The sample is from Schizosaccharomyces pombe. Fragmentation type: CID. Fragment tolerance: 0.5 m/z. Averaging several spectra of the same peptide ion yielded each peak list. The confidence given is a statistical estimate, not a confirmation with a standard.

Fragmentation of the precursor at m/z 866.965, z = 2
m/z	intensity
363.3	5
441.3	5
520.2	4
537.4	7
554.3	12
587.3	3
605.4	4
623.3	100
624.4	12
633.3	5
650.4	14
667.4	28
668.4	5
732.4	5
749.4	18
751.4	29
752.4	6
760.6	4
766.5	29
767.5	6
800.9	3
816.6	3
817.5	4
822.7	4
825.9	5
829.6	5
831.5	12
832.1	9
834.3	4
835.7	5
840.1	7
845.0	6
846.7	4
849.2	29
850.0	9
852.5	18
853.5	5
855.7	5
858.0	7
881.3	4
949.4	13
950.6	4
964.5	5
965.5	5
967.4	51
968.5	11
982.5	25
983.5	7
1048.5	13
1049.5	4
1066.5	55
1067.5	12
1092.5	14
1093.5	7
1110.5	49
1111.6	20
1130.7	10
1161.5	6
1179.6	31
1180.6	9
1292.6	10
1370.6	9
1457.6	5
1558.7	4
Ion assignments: y(3) at 363.3, b(4) at 441.3, b(5)-NH3 at 537.4, b(5) at 554.3, y(5)-H2O at 605.4, y(5) at 623.3, y(5) 13C at 624.4, b(6)-NH3 at 650.4, b(6) at 667.4, b(6) 13C at 668.4, b(7)-NH3 at 749.4, y(6) at 751.4, y(6) 13C at 752.4, y(13)++ at 760.6, b(7) at 766.5, b(7) 13C at 767.5, y(14)-H2O++ at 800.9, y(7)-H2O at 834.3, y(7) at 852.5, prec-H2O++ at 858.0, y(8)-H2O at 949.4, y(8)-H2O 13C at 950.6, b(9)-H2O at 964.5, y(8) at 967.4, y(8) 13C at 968.5, b(9) at 982.5, b(9) 13C at 983.5, y(9)-H2O at 1048.5, y(9) at 1066.5, y(9) 13C at 1067.5, b(10)-H2O at 1092.5, b(10) at 1110.5, b(10) 13C at 1111.6, y(10)-H2O at 1161.5, y(10) at 1179.6, y(10) 13C at 1180.6, y(11) at 1292.6, b(12) at 1370.6, b(13) at 1457.6, b(14) at 1558.7
Rank 1: NVNLLIVDTQPYSTR, 0.99
PTMs: none
Explained intensity: 81%
Bonds covered: 11 of 14
From protein: Sulfite reductase [NADPH] subunit beta (sir1, Q1K9C2)